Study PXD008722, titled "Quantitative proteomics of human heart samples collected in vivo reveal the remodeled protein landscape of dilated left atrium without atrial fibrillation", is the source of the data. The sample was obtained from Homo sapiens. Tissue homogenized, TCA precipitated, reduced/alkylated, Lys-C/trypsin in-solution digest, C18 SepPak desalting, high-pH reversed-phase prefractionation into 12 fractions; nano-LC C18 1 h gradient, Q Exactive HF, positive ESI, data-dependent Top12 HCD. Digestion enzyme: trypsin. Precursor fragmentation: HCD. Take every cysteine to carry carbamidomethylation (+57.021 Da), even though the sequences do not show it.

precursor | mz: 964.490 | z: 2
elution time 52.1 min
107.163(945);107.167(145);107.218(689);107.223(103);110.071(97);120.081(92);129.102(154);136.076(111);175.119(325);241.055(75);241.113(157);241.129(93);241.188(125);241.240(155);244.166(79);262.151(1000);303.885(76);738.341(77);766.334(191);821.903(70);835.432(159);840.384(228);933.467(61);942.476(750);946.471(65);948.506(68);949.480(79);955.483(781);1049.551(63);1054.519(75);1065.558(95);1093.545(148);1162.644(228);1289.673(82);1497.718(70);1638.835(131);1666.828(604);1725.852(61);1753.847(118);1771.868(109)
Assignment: LATQSNEITIPVTFESR plus a sodium ion in place of a proton (+21.982 Da), site not determined (prob. 90%)
Protein match: Heat shock protein beta-1 (HSPB1, P04792)
Location: 172-188
Species: Homo sapiens
Explained peaks: 175.119 is y1 | 262.151 is y2 | 835.432 is y7 | 948.506 is y8 | 1049.551 is y9 | 1162.644 is y10 | 821.903 is y14 2+ | 766.334 is b7 | 1093.545 is b10 | 1289.673 is b12 | 1666.828 is b15 | 1753.847 is b16 | 1497.718 is y13-NH3 | 1725.852 is y15-H2O | 738.341 is a7 | 1065.558 is a10 | 1638.835 is a15 | 955.483 is parent-H2O 2+ | 120.081 is F immonium